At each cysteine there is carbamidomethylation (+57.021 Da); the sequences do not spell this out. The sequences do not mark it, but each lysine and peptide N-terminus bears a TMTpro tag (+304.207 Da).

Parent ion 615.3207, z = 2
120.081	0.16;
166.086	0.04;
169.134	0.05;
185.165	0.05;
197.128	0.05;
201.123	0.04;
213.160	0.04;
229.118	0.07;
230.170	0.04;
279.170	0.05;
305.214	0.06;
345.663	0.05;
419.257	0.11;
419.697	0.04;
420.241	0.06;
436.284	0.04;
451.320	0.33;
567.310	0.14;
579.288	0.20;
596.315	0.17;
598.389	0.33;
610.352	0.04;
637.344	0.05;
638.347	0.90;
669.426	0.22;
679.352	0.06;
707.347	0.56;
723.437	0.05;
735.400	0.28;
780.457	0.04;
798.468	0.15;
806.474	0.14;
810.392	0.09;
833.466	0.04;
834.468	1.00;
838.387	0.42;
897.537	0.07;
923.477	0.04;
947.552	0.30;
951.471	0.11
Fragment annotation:
120.081  imm(F)
166.086  y1
279.170  y2
305.214  whole tag
419.257  b1
579.288  b2
679.352  a3
707.347  b3
810.392  a4
838.387  b4
923.477  a5
951.471  b5
Peptide candidates: {"NCQMLLF": "near certain, 99%"}
Elemental formula: C48[13C]7H89N11[15N]2O14S2
Calculated monoisotopic mass: 1228.6269 Da
Intensity explained: 28%
Bonds covered: 6 of 6
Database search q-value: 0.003

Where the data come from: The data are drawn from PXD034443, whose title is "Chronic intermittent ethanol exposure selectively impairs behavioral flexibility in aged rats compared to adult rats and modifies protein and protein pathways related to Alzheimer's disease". Species of origin: Rattus norvegicus. Sample conditions: material: hippocampus; time: aged (70 weeks old at start); tmt mix: ethanol gavage and water gavage rats; fraction: 8. Cleaved with trypsin. Acquired on Q Exactive HF.